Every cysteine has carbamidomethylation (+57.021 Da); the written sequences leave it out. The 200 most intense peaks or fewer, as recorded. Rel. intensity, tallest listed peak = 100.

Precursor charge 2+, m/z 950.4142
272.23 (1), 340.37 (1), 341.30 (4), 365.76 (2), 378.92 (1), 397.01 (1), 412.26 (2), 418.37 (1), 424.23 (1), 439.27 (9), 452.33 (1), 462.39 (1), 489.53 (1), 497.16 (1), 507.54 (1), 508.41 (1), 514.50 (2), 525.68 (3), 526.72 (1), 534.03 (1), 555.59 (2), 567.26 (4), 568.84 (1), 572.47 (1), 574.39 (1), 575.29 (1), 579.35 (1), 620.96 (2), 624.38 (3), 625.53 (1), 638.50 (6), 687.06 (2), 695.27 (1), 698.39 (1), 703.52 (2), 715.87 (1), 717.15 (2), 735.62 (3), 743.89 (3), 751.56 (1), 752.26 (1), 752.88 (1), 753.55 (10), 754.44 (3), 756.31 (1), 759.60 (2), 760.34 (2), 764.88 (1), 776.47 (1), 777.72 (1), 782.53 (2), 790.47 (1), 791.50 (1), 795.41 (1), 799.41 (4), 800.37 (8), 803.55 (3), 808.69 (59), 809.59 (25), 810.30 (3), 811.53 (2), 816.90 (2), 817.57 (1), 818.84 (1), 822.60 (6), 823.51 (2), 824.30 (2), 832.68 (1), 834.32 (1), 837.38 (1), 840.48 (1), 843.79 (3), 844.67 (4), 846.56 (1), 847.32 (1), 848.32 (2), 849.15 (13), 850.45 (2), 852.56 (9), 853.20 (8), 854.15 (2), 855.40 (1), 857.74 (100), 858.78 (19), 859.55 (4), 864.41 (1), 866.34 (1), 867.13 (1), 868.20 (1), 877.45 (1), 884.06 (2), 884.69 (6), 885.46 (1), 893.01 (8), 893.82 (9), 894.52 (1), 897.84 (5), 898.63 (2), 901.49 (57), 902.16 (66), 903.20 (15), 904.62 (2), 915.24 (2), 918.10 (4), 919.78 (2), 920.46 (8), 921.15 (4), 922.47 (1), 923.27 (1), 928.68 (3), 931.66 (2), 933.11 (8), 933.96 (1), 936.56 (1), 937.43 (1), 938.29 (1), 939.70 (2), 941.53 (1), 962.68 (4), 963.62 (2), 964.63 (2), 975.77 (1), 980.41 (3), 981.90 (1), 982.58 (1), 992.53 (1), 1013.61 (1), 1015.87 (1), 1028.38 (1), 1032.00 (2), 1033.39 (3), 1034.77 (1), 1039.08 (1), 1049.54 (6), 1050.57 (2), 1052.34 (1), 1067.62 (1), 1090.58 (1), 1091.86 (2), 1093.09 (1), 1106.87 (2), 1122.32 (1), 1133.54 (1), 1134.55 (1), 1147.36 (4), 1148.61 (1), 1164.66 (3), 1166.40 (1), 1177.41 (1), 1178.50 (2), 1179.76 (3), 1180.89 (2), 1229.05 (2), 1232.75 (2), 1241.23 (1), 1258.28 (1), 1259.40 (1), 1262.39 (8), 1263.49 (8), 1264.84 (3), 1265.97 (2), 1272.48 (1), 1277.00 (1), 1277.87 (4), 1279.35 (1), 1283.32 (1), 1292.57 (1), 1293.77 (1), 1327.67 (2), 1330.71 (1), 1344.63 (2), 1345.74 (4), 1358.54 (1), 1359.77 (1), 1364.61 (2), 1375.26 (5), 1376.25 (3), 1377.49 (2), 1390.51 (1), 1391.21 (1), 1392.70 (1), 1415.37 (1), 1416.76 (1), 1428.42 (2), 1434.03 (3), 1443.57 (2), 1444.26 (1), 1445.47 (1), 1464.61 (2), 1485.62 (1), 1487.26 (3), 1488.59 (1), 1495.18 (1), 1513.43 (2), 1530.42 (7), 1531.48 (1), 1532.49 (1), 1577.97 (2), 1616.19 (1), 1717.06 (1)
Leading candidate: SVPLQIDNLS[+79.9663]ENAS[+79.9663]PR [99%]
Monoisotopic mass: 1898.8176 Da | Precursor error: -2.0 ppm | Intensity explained: 37% | Bonds covered: 7 of 15 | Neutral mass: 1898.814 Da
Peak identities: y3-H3PO4 341.30; y3 439.27; y5 624.38; y5 M+1 625.53; b6 638.50; b7-H2O 735.62; b7 753.55; b7 M+1 754.44; y14-H3PO4++ 808.69; y14++ 857.74; precursor-H3PO4++ 901.49; y7 920.46; b9-H2O 962.68; y8 1033.39; y9-H3PO4 1049.54; y9-H3PO4 M+1 1050.57; y10-H3PO4 1164.66

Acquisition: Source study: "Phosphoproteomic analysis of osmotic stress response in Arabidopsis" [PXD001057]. organism=Arabidopsis thaliana. Sample details: strain: Columbia-0; genotype: wild type; time: 10 d growth, 5 min treatment; medium: modified Murashige and Skoog liquid medium with 1% sucrose; extract: soluble fraction, phosphopeptides enriched by TiO2; fraction: SCX fraction 3. Run on LTQ Orbitrap. Low-resolution MS/MS; allow 0.5 m/z on fragment masses.